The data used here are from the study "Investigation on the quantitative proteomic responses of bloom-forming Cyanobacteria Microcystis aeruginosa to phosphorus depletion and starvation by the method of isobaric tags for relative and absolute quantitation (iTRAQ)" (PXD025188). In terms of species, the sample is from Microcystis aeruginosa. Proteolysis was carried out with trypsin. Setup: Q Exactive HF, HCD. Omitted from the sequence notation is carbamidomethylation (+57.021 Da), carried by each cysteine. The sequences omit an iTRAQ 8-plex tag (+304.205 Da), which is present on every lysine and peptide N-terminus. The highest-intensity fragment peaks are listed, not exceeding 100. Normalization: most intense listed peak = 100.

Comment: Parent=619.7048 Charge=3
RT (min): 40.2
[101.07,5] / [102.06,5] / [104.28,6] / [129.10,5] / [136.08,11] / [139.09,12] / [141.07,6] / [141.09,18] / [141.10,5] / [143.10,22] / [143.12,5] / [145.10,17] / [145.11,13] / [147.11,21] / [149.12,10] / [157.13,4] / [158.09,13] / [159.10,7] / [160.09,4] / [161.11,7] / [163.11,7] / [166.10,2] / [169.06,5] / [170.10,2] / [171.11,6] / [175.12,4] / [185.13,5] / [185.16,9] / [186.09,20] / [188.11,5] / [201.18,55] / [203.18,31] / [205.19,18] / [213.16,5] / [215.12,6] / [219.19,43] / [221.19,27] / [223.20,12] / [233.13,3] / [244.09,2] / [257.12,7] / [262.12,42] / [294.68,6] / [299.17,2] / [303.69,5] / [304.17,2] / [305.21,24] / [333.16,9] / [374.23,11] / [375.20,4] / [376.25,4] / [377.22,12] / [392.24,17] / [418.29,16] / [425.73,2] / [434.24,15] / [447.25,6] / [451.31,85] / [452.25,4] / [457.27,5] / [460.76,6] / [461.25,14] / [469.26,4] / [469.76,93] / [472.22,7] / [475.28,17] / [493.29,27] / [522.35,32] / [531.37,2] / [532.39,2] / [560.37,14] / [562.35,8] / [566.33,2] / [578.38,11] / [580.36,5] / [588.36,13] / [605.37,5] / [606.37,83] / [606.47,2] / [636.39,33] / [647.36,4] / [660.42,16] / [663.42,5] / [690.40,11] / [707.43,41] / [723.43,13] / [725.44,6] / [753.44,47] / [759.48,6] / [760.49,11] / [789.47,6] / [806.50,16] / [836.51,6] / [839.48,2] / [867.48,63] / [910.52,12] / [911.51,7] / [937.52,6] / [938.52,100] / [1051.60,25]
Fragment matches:
| m/z | ion |
|---|---|
| 451.31 | y_1 +K |
| 522.35 | y_2 +A |
| 636.39 | y_3 +N |
| 707.43 | y_4 +A |
| 806.50 | y_5 +V |
| 392.24 | b_1 +S |
| 493.29 | b_2 +T |
| 606.37 | b_3 +L |
| 753.44 | b_4 +F |
| 867.48 | b_5 +N |
| 938.52 | b_6 +A |
| 1051.60 | b_7 +L |
| 690.40 | y_4-NH3 |
| 789.47 | y_5-NH3 |
| 475.28 | b_2-H2O |
| 588.36 | b_3-H2O |
| 578.38 | a_3 |
| 725.44 | a_4 |
| 910.52 | a_6 |
| 143.12 | internal VA-CO |
| 157.13 | internal AL-CO |
| 158.09 | internal NA-CO |
| 171.11 | internal VA |
| 185.13 | internal AL |
| 185.16 | internal LV-CO |
| 186.09 | internal NA |
| 213.16 | internal LV |
| 257.12 | internal ANA |
| 262.12 | internal FN |
| 299.17 | internal NAL |
| 333.16 | internal FNA |
| 375.20 | internal LFN |
| 305.21 | intact tag |
Match: STLFNALVANAK (very strong)
PTMs: only the fixed ones
Calculated mass: 1856.0981 Da
Bond coverage: 11 of 11
Protein: Ribosome-binding ATPase YchF (ychF, B0JHK9)
Position in protein: 15-26
Taxon: Microcystis aeruginosa
Observed mass: 1856.093 Da
Order taken from the database: none